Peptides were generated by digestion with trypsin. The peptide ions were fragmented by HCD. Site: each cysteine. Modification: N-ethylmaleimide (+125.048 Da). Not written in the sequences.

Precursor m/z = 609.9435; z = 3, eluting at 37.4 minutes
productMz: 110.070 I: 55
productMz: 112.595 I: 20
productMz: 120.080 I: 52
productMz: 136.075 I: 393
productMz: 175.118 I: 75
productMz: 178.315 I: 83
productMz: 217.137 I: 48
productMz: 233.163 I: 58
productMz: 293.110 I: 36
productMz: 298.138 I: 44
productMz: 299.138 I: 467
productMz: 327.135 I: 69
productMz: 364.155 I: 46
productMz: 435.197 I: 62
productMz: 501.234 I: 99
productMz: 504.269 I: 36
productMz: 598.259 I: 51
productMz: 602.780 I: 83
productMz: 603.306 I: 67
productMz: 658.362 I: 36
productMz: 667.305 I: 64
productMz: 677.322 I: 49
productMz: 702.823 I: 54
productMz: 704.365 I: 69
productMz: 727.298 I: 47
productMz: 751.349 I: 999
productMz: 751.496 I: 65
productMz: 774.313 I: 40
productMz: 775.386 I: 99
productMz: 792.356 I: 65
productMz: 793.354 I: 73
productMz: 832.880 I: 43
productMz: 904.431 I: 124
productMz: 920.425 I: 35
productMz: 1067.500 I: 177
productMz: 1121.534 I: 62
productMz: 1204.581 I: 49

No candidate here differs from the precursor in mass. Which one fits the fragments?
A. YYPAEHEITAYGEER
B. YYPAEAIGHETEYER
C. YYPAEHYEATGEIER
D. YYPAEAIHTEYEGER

Selected: C, YYPAEHYEATGEIER.

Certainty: 0.99
Fragment matches: 110.070 = Imm-H, 136.075 = Imm-Y, 175.118 = y1, 298.138 = internal-PAE, 299.138 = a2, 327.135 = b2, 435.197 = internal-PAEH, 501.234 = y13+++, 598.259 = internal-PAEHY, 602.780 = y10++, 603.306 = y5, 667.305 = y11++, 702.823 = y12++, 704.365 = y6, 751.349 = y13++, 775.386 = y7, 832.880 = y14++, 904.431 = y8, 1067.500 = y9, 1204.581 = y10